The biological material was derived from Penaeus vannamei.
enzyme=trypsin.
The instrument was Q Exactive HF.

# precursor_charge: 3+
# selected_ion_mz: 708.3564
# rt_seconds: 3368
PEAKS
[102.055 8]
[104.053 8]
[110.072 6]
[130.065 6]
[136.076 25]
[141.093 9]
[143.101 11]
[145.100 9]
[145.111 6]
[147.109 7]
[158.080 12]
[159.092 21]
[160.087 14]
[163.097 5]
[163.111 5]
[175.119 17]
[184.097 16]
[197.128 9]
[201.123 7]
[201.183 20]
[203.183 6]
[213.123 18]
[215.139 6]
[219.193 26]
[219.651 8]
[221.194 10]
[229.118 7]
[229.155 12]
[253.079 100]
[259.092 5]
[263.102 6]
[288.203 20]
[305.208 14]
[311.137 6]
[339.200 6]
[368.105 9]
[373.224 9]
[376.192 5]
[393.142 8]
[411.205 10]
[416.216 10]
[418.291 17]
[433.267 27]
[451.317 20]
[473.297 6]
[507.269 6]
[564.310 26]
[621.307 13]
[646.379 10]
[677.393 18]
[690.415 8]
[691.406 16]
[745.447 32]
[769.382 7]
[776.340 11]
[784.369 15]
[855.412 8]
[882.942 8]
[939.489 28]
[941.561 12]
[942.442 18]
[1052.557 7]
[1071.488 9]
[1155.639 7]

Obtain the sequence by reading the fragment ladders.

The precursor sits at m/z 708.3564 with charge 3+, so the neutral mass is 2122.047 Da.

y series, read from the C-terminus, beginning at water plus a proton (19.018):
y1 175.119: +156.101 = R
y ion 507.269: +332.150 = an unassigned stretch
y ion 621.307: +114.038 = N
y ion 784.369: +163.062 = Y
y ion 855.412: +71.043 = A
y ion 942.442: +87.030 = S
y ion 1071.488: +129.046 = E
Remaining mass between the last y ion and MH+: 1051.57 = an unassigned stretch

For the b series, read from the N-terminus and start from a proton (1.007):
b1 433.267: +432.260 = Q with the terminal +304.21
b2 564.310: +131.043 = M
b3 677.393: +113.083 = L/I
b5 939.489: +262.096 = a gap consistent with D + F, or M + M
b6 1052.557: +113.068 = L/I

Putting the steps together: [iTRAQ8plex]-QML(262.096 Da)LESAYN(332.150 Da)R. This is not a full sequence. Each L may be isoleucine.

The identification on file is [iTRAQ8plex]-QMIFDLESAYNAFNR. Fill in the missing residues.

The gap of 262.096 is FD, calculated 262.095.
The gap of 332.150 is AFN, calculated 332.148.
The peptide's calculated mass is 2122.046 Da.

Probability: 99%
Peak annotations: 102.055 Imm-E, 104.053 Imm-M, 136.076 Imm-Y, 175.119 y1, 433.267 b1, 507.269 y4, 564.310 b2, 621.307 y5, 677.393 b3, 784.369 y6, 855.412 y7, 939.489 b5, 942.442 y8, 1052.557 b6, 1071.488 y9